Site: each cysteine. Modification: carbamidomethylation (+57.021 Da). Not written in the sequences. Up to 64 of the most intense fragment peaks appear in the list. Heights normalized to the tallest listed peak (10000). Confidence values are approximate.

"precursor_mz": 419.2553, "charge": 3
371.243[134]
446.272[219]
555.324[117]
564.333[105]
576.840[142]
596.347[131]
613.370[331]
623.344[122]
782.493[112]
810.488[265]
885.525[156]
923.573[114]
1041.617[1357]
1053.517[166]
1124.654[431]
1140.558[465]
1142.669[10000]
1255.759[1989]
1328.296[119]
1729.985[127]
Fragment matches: 1142.669 y9; 1255.759 p; 1041.617 y8; 1124.654 y9-18; 810.488 b7; 446.272 y3; 885.525 y7; 371.243 b3; 596.347 b6; 555.324 b9(2+); 923.573 b8; 782.493 a7
Proposed peptides:
  ITRPGAK[hydroxyisobutyryl]LWK: 90%
Formula: C59H98N16O14; Matched intensity: 91%; Cleavages seen: 7 of 9; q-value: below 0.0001; Taxon: Mus musculus; Measured neutral mass: 1254.744 Da

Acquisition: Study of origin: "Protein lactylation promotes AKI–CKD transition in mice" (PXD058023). Material from Mus musculus was analysed. Conditions of this sample: material: kidney. Cleaved with trypsin. What were the spectra measured on? timsTOF Pro. Processing: isotope clusters collapsed and converted to charge 1; other peaks left as measured.